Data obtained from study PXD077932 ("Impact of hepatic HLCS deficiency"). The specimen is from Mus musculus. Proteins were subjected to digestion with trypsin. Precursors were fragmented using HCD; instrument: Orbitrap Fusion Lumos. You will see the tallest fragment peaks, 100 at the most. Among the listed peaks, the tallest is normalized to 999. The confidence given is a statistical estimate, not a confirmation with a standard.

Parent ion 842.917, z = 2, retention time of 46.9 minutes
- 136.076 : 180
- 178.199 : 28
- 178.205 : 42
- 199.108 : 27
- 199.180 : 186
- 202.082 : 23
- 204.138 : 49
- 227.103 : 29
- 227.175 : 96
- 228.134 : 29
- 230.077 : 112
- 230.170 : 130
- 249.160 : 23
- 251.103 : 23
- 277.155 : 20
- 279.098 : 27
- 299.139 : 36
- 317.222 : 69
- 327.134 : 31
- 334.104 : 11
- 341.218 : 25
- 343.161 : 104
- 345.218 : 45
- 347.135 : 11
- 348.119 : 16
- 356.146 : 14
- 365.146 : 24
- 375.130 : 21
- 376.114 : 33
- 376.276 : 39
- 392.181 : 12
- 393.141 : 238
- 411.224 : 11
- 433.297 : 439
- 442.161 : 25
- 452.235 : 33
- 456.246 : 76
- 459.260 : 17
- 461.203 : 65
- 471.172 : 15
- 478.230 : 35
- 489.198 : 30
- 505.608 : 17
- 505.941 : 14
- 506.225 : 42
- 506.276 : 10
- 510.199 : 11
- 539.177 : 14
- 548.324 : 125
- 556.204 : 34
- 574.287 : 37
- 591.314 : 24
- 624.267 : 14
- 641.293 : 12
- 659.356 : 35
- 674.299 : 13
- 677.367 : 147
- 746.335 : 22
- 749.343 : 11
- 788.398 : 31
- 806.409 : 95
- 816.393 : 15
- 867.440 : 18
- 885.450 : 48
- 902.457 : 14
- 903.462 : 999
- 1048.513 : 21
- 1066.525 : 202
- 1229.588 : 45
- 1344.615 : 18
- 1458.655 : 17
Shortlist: {"IINDYYPEEDGK(+229.16)": 0.99}
Modifications: a TMT 6/10/11-plex tag on K12
Chemical formula: C73[13C]4H114N15[15N]O26
Calculated mass: 1683.8195 Da
Share of listed intensity explained: 82%
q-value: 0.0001
Organism: Mus musculus
Precursor neutral mass: 1683.819 Da
Peak labels: Y immonium at 136.076, internal-PE-28 at 199.108, a2 at 199.180, internal-ND-28 at 202.082, internal-PE at 227.103, b2 at 227.175, internal-IN at 228.134, internal-ND at 230.077, whole tag at 230.170, internal-DY-28 at 251.103, internal-DY at 279.098, internal-YY-28 at 299.139, internal-YY at 327.134, b3 at 341.218, internal-IND at 343.161, internal-PEE at 356.146, y1 at 376.276, internal-NDY at 393.141, y2 at 433.297, internal-DYY at 442.161, y6^2+ at 452.235, b4 at 456.246, internal-PEED at 471.172, internal-INDY at 506.225, y3 at 548.324, internal-NDYY at 556.204, y4-18 at 659.356, y4 at 677.367, y5-18 at 788.398, y5 at 806.409, y6-18 at 885.450, y6 at 903.462, y7-18 at 1048.513, y7 at 1066.525, y8 at 1229.588, y9 at 1344.615, y10 at 1458.655